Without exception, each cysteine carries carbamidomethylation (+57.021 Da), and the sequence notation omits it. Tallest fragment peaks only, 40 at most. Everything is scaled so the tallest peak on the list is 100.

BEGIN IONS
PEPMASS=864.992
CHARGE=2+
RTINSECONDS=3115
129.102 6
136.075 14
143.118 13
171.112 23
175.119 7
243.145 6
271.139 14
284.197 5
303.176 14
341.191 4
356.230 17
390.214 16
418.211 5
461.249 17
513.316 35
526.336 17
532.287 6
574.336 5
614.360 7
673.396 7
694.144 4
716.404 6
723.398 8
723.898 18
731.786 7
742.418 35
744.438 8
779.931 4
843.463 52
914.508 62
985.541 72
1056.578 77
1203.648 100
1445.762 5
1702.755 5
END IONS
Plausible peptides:
* AVLK[GG]FAAATGATPIAGR [0.99]
Calculated mass: 1727.9683 Da
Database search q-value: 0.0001
Protein match: Small ribosomal subunit protein uS2 (Rpsa, P14206)
Residues: 86-102
Organism: Mus musculus
Order taken from the database: A1-V2, G10-A11, P13-I14, A15-G16
Explained peaks: 143.12 = a2, 171.11 = b2, 175.12 = y1, 284.20 = b3, 303.18 = y3, 356.23 = int. LK[GG], 390.21 = int. K[GG]F, 461.25 = int. K[GG]FA, 513.32 = y5, 526.34 = b4, 532.29 = int. K[GG]FAA, 574.34 = int. LK[GG]FA, 614.36 = y6, 673.40 = b5, 723.40 = y14^2, 742.42 = y8, 744.44 = b6, 779.93 = y15^2, 843.46 = y9, 914.51 = y10, 985.54 = y11, 1056.58 = y12, 1203.65 = y13

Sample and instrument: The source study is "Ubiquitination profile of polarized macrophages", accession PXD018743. The sample derives from Mus musculus. Experimental condition: material: macrophages; treatment: vehicle (PBS); extract: K-ε-GG ubiquitin remnant peptide enrichment. Proteolysis was carried out with trypsin. MS/MS on Q Exactive, fragmentation by HCD.